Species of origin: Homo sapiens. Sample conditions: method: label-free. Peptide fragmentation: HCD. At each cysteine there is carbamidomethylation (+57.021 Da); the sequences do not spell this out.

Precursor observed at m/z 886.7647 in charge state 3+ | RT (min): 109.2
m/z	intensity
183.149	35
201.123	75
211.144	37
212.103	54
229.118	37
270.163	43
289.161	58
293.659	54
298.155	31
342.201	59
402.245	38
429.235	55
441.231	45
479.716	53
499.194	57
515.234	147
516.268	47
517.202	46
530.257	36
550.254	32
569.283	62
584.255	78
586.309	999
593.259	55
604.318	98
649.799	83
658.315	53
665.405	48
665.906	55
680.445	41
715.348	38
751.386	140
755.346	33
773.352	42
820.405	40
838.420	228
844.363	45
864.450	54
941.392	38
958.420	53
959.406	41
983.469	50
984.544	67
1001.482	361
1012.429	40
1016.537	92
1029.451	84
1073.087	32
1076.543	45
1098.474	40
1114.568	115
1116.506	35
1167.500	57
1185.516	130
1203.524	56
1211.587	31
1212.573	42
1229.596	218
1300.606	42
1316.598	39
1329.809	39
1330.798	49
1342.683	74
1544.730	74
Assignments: 1229.60: y10 | 1342.68: y11 +L | 530.26: b6 | 658.32: b7 +Q | 773.35: b8 +D | 844.36: b9 +A | 958.42: b10 +N | 1029.45: b11 +A | 1116.51: b12 +S | 1203.52: b13 +S | 1316.60: b14 +L | 1544.73: b16 +LD | 201.12: y4-NH3++ | 1211.59: y10-H2O | 1212.57: y10-NH3 | 212.10: b3-H2O | 755.35: b8-H2O | 941.39: b10-NH3 | 1012.43: b11-NH3 | 1098.47: b12-H2O | 1185.52: b13-H2O | 342.20: LLD internal | 429.24: SLLD internal
Likeliest peptide: ATGATQQDANASSLLDIYSFWLKSA
P(correct): 0.90
Mods: none
Elemental formula: C118H180N30O40
Precursor mass error: -9.4 ppm
Share of listed intensity explained: 27%
Protein match: Nucleolar and coiled-body phosphoprotein 1 (NOLC1, Q14978)
Position in protein: 37-61
Protein's organism: Homo sapiens
Measured neutral mass: 2657.272 Da
Order not fixed by the main ion series: A1-Q6, I17-A25